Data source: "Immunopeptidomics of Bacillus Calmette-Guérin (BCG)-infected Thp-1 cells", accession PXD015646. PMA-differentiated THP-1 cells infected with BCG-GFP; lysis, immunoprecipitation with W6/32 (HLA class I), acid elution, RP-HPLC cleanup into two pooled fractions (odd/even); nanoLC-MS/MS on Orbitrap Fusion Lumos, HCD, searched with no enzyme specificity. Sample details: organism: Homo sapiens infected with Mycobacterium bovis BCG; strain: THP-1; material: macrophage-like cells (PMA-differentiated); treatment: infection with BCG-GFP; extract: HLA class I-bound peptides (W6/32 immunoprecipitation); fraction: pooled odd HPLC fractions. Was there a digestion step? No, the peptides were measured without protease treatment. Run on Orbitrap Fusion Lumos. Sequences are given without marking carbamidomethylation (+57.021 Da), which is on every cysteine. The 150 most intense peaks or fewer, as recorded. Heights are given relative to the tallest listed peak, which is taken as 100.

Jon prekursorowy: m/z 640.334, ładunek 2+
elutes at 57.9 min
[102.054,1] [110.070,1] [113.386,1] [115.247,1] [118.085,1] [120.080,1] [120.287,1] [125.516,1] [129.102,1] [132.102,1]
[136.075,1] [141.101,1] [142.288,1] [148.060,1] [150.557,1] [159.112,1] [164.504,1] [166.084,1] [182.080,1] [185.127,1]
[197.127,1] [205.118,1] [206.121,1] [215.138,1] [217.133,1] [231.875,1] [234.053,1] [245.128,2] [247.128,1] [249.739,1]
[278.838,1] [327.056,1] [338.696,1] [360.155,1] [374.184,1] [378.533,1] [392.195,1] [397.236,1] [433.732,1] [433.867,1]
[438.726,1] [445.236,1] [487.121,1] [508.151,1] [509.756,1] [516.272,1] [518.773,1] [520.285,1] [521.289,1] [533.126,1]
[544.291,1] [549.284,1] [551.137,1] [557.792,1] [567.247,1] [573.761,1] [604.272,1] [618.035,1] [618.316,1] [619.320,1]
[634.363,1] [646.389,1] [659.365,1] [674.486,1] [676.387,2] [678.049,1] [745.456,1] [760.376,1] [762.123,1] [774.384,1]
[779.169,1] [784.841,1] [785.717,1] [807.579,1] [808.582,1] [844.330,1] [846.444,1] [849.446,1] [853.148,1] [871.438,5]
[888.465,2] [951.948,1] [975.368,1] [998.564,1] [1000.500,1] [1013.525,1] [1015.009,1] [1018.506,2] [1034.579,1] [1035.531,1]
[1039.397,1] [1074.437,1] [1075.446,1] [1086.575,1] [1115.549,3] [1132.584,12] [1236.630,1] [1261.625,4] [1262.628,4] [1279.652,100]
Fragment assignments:
166.084: y1+ +F
520.285: y4+ +PRT
676.387: y5+ +R
338.696: y5++
888.465: y7+ +PD
1035.531: y8+ +F
1132.584: y9+ +P
245.128: b2+ +FP
392.195: b3+ +F
604.272: b5+ +PD
760.376: b6+ +R
1013.525: b8+ +PR
557.792: b9++ +T
659.365: y5-NH3+
774.384: y6-NH3+
871.438: y7-NH3+
1018.506: y8-NH3+
509.756: y8-NH3++
1115.549: y9-NH3+
374.184: b3-H2O+
217.133: a2+
1279.652: precursor+
360.155: FPD internal
120.080: immonium F
521.289: y4+ 13C
Likeliest peptide: FPFPDRPRTF
Match probability: 90%
Elemental formula: C62H86N16O14; Calculated mass: 1278.6509 Da; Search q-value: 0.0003; Source protein: Cytoplasmic polyadenylation element-binding protein 4 (CPEB4, Q17RY0); Protein positions: 372-381; Observed mass: 1278.653 Da